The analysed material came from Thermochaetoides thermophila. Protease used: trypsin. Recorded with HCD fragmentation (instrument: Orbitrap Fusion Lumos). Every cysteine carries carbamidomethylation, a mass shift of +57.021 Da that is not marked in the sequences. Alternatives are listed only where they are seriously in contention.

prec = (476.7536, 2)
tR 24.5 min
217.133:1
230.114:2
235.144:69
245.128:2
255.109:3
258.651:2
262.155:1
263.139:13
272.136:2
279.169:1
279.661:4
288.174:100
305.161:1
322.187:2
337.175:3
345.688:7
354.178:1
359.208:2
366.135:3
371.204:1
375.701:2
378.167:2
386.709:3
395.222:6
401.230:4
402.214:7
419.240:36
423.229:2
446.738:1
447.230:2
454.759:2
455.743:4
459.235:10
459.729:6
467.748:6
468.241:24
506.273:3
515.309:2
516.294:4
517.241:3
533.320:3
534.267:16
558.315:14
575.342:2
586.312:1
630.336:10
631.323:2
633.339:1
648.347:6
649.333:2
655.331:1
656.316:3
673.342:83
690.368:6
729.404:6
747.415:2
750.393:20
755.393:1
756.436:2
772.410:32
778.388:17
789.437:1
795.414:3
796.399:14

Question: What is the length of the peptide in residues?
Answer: Its length is 7 residues.

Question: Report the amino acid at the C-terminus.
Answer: Arginine, symbol R.

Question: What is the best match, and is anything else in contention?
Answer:
1. YVDRPFR, confident

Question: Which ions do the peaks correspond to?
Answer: 322.187 y2, 419.240 y3, 575.342 y4, 288.174 y4++, 690.368 y5, 345.688 y5++, 789.437 y6, 395.222 y6++, 263.139 b2, 378.167 b3, 534.267 b4, 631.323 b5, 778.388 b6, 305.161 y2-NH3, 401.230 y3-H2O, 402.214 y3-NH3, 558.315 y4-NH3, 279.661 y4-NH3++, 673.342 y5-NH3, 337.175 y5-NH3++, 772.410 y6-NH3, 386.709 y6-NH3++, 245.128 b2-H2O, 517.241 b4-NH3, 235.144 a2, 506.273 a4, 750.393 a6, 467.748 parent-H2O++, 468.241 parent-NH3++, 272.136 internal DR, 371.204 internal VDR

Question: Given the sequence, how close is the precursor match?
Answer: Since the calculated m/z is 476.7536, the error works out to 0.0 ppm.

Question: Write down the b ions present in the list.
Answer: b2, b3, b4, b5 and b6.